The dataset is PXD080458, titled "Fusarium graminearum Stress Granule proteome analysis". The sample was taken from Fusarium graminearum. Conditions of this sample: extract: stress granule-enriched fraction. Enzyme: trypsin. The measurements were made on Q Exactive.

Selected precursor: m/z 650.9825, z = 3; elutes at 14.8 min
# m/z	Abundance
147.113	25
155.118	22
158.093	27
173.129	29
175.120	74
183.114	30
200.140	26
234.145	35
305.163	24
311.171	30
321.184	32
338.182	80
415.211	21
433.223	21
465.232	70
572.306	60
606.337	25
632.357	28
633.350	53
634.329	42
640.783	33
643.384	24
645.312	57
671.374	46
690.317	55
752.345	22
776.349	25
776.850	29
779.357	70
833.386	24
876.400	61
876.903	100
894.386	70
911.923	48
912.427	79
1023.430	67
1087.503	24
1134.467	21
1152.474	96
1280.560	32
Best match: KASLGDVKEEDEGQGSSSK, almost certain, 99%
Formula: C78H131N23O35
Theoretical neutral mass: 1949.9178 Da
Matched intensity: 67%
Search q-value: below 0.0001
From protein: VWFA domain-containing protein (FUG_LOCUS257754, A0A2H3FTM6)
Position in protein: 254-272
Species: Gibberella zeae
Precursor neutral mass: 1949.926 Da
Order not shown by the fragments: S3-L4, G5-D6, E12-Q14, G15-S17
Explained peaks: 147.11 y1 | 234.15 y2 | 465.23 y5 | 779.36 y8 | 894.39 y9 | 1023.43 y10 | 1152.47 y11 | 1280.56 y12 | 640.78 y12^2 | 690.32 y13^2 | 776.35 y15^2 | 876.40 y17^2 | 911.92 y18^2 | 200.14 b2 | 572.31 b6 | 671.37 b7 | 1134.47 y11-H2O | 183.11 b2-NH3 | 643.38 a7 | 645.31 precursor-NH3^3 | 776.85 y15^2 isotope | 876.90 y17^2 isotope | 912.43 y18^2 isotope